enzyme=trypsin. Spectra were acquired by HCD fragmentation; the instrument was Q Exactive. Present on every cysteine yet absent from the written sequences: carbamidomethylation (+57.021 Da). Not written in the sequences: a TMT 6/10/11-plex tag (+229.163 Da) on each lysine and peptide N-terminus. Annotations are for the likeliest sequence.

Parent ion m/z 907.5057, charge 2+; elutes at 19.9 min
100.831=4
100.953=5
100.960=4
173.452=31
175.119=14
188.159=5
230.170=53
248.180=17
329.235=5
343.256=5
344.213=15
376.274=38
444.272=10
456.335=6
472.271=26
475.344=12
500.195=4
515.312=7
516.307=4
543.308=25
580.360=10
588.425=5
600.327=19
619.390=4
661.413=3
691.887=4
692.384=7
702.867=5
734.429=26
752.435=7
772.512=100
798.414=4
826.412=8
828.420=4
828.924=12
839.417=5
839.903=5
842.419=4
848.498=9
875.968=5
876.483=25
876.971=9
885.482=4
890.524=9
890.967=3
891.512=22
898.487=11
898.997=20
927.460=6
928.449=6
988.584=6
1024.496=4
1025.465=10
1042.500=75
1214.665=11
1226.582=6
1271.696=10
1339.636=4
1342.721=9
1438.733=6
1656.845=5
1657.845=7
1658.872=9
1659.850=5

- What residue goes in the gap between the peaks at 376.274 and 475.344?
  The distance between the peaks is 99.070, which fits the residue mass of valine (V), 99.068.

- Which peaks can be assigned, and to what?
  y1+ 376.274
y2+ 475.344
y3+ 588.425
y5+ 772.512
y6++ 444.272
y7+ 988.584
y9+ 1214.665
y10+ 1271.696
y11+ 1342.721
b1+ 344.213
b2+ 472.271
b3+ 543.308
b4+ 600.327
b6+ 826.412
b7+ 927.460
b8+ 1042.500
b10+ 1226.582
b12+ 1438.733
b8-H2O+ 1024.496
b8-NH3+ 1025.465
a3+ 515.312
precursor-H2O++ 898.487
precursor-NH3++ 898.997
intact tag 230.170

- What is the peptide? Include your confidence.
  * NQAGPETDPSLVK [99%]

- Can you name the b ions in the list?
  b1, b2, b3, b4, b6, b7, b8, b10 and b12.

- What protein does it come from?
  COP1-interacting protein 7 (CIP7, O80386), residues 583 to 595 (not unique: other genes encoding it, 3).

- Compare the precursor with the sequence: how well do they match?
  The computed m/z is 907.5066; the error is therefore -1.0 ppm.

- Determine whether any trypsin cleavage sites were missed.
  Missed cleavages: none.